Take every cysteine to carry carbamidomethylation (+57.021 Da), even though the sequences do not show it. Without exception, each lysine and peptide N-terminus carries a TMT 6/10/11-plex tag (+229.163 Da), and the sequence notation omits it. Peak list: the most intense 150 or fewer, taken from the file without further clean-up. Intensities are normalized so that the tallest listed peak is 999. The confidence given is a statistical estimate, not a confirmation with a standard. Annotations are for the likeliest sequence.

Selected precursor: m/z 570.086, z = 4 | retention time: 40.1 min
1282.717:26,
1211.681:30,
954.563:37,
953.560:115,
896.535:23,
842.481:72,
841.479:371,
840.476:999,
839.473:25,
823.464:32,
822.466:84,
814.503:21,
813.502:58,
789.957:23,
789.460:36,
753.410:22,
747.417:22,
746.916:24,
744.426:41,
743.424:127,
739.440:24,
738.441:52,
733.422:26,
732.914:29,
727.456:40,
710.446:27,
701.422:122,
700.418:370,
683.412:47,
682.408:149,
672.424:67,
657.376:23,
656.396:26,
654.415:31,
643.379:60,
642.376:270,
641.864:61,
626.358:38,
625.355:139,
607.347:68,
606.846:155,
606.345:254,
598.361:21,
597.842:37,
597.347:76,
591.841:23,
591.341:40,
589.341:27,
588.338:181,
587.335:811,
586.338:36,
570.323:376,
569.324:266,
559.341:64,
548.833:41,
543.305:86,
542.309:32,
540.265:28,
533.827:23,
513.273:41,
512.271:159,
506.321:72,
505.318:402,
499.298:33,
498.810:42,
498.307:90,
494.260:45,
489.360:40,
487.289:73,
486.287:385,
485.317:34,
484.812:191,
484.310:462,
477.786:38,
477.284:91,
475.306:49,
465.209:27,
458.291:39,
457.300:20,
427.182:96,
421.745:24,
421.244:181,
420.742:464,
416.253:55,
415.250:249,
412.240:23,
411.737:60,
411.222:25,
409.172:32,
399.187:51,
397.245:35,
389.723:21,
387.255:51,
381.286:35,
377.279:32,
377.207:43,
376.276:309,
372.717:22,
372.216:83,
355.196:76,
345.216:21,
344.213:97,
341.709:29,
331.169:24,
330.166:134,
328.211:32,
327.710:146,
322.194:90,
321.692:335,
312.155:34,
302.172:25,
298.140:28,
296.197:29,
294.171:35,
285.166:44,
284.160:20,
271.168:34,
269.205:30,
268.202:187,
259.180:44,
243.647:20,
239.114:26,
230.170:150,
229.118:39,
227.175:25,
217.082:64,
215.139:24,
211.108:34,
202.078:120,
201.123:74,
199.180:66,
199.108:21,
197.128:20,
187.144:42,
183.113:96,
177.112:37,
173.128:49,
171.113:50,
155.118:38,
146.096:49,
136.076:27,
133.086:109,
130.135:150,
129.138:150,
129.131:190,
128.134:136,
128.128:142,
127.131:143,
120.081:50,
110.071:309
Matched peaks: 376.28: y1 +K, 505.32: y2 +E, 642.38: y3 +H, 321.69: y3(2+), 743.42: y4 +T, 372.22: y4(2+), 840.48: y5 +P, 420.74: y5(2+), 953.56: y6 +I, 477.28: y6(2+), 533.83: y7(2+) +I, 591.34: y8(2+) +D, 1282.72: y9 +T, 641.86: y9(2+), 732.91: y11(2+) +T[Dehydrated]V, 789.46: y12(2+) +L, 344.21: b1 +N, 415.25: b2 +A, 486.29: b3 +A, 587.34: b4 +T, 700.42: b5 +I, 813.50: b6 +L, 896.54: b7 +T[Dehydrated], 1211.68: b10 +VTD, 625.36: y3-NH3, 822.47: y5-H2O, 411.74: y5-H2O(2+), 682.41: b5-H2O, 387.26: a2, 458.29: a3, 559.34: a4, 672.42: a5, 155.12: T[Dehydrated]V-CO internal, 171.11: PT-CO internal, 173.13: VT-CO internal, 183.11: T[Dehydrated]V internal, 187.14: TI-CO internal, 197.13: LT[Dehydrated] internal, 199.11: PT internal, 199.18: IL-CO internal, 201.12: VT internal, 215.14: TI internal, 217.08: TD internal, 227.18: IL internal, 229.12: DI internal, 239.11: TH internal, 284.16: T[Dehydrated]VT internal, 296.20: LT[Dehydrated]V internal, 312.16: TDI-H2O internal, 330.17: TDI internal, 397.25: LT[Dehydrated]VT internal, 399.19: T[Dehydrated]VTD internal, 465.21: PTHE internal, 110.07: imm H, 230.17: cleaved tag, 127.13: reporter ion, 128.13: reporter ion, 128.13: reporter ion, 129.13: reporter ion, 129.14: reporter ion, 130.14: reporter ion, 322.19: y3(2+) isotope, 331.17: TDI internal isotope, 345.22: b1 isotope, 372.72: y4(2+) isotope, 377.28: y1 isotope, 412.24: y5-H2O(2+) isotope, 416.25: b2 isotope, 421.24: y5(2+) isotope, 421.75: y5(2+) 2nd isotope, 477.79: y6(2+) isotope, 487.29: b3 isotope, 506.32: y2 isotope, 588.34: b4 isotope, 589.34: b4 2nd isotope, 591.84: y8(2+) isotope, 626.36: y3-NH3 isotope, 643.38: y3 isotope, 683.41: b5-H2O isotope, 701.42: b5 isotope, 733.42: y11(2+) isotope, 744.43: y4 isotope, 789.96: y12(2+) isotope, 814.50: b6 isotope, 823.46: y5-H2O isotope, 841.48: y5 isotope, 842.48: y5 2nd isotope, 954.56: y6 isotope
Candidate: NAATILT[Dehydrated]VTDIIPTHEK
Match probability: 0.90
Close rivals: nothing close
Modifications: dehydration on T7
Monoisotopic mass: 2276.3146 Da
Intensity explained: 70%
Bonds covered: 16 of 16
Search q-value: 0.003
Measured neutral mass: 2276.315 Da

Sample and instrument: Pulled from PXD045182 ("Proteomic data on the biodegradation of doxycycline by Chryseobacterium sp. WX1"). The biological material was derived from Chryseobacterium sp. P567. A doxycycline-degrading bacterium, Chryseobacterium sp. WX1, was studied to understand the molecular basis of doxycycline degradation. Cells were grown in triplicate in degradation medium with or without doxycycline (50 mg/L) for 24 h, and proteomes were compared by TMT-labelled quantitative proteomics, with the pooled TMT sample fractionated into 14 runs. Sample details: strain: WX1; material: cells; time: 24 h; medium: doxycycline degradation medium. Cleaved with trypsin. Spectra from Orbitrap Exploris 480, fragmentation method HCD.